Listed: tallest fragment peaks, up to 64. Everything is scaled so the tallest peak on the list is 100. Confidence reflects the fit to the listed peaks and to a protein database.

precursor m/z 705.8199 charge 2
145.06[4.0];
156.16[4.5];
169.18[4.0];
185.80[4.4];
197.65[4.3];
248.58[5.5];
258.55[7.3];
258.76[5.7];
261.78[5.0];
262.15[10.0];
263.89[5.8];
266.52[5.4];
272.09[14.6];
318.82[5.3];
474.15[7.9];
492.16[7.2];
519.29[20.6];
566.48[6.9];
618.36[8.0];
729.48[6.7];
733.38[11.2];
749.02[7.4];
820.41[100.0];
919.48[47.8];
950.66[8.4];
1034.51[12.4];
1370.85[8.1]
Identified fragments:
262.15 → y2 +SR
519.29 → y5 +SAV
618.36 → y6 +V
733.38 → y7 +D
820.41 → y8 +S
919.48 → y9 +V
1034.51 → y10 +D
492.16 → b5
272.09 → b3-H2O
474.15 → b5-H2O
Top candidate: SSDSDVSDVSAVSR 99%
Modified residues: none
Chemical formula: C54H91N17O27
Calculated monoisotopic mass: 1409.6270 Da
Error: -1.3 ppm
Explained intensity: 71%
Bonds covered: 7 of 13
Protein's organism: Mus musculus

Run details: In terms of species, the sample is from Mus musculus. Experimental condition: material: RNA pull-down eluate from differentiated neuronal cell lysate; extract: desthiobiotinylated RNA affinity purification. Peptides were generated by digestion with trypsin. Measured on Q Exactive HF. Fragment peaks have been charge-reduced to 1+ wherever their charge could be determined.